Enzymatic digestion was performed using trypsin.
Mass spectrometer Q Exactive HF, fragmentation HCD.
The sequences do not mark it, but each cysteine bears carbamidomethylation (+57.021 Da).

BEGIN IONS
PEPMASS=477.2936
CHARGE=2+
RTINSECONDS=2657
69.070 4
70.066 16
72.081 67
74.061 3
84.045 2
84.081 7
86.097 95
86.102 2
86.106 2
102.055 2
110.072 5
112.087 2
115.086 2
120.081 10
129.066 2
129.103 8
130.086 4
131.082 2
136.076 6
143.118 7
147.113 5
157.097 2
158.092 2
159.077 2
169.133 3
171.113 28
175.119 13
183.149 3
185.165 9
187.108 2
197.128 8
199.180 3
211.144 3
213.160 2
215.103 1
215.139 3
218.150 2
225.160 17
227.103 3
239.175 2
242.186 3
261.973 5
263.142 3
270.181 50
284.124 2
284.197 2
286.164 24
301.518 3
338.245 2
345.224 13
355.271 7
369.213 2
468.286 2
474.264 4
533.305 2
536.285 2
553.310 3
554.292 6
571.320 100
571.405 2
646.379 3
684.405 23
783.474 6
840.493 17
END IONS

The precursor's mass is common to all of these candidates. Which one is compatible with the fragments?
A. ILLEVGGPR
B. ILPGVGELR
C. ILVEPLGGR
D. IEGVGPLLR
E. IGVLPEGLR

IGVLPEGLR, candidate E. The counts of b and y ions that match are 2 for A, 3 for B, 2 for C, 2 for D and 10 for E.

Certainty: confident, 99%
Ions assigned: y5 at 571.320, immonium L/I at 86.097, immonium V at 72.081, b3 at 270.181, b2 at 171.113, y5²⁺ at 286.164, y6 at 684.405, y8 at 840.493, immonium P at 70.066, y3 at 345.224, y1 at 175.119, internal-VL-CO at 185.165, internal-GV-CO at 129.103, a2 at 143.118, y7 at 783.474, y5-NH3 at 554.292, y4 at 474.264, internal-PE at 227.103, internal-LP-CO at 183.149, y5-H2O at 553.310, a3 at 242.186, internal-LP at 211.144, immonium E at 102.055, immonium E-H2O at 84.045, internal-GV at 157.097, internal-PEG at 284.124, internal-VL at 213.160, y1-NH3 at 158.092, p-H2O²⁺ at 468.286, immonium R-NH3 at 112.087